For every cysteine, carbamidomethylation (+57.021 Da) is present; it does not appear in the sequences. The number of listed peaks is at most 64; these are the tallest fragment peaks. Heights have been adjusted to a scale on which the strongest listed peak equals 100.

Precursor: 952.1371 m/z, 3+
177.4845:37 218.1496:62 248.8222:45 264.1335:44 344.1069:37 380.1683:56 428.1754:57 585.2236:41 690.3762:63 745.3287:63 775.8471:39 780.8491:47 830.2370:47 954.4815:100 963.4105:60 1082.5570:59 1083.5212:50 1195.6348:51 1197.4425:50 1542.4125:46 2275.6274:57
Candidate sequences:
1. GHGQPVSNAN[Deamidated]PASGDVAVLQYTGGTTGVAK	50%
2. GHGQPVSN[Deamidated]ANPASGDVAVLQYTGGTTGVAK	35%
Positional isomers that this scan does not fully resolve.
Assigned peaks (first sequence):
ion	m/z
y2	218.1496
b4	380.1683
internal PASGD	428.1754
y8	690.3762
b16^2	745.3287
b17^2	780.8491
y10	954.4815
b10	963.4105
y11	1082.5570
y12	1195.6348

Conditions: Digestion: trypsin. Run on Q Exactive HF, fragmented with HCD.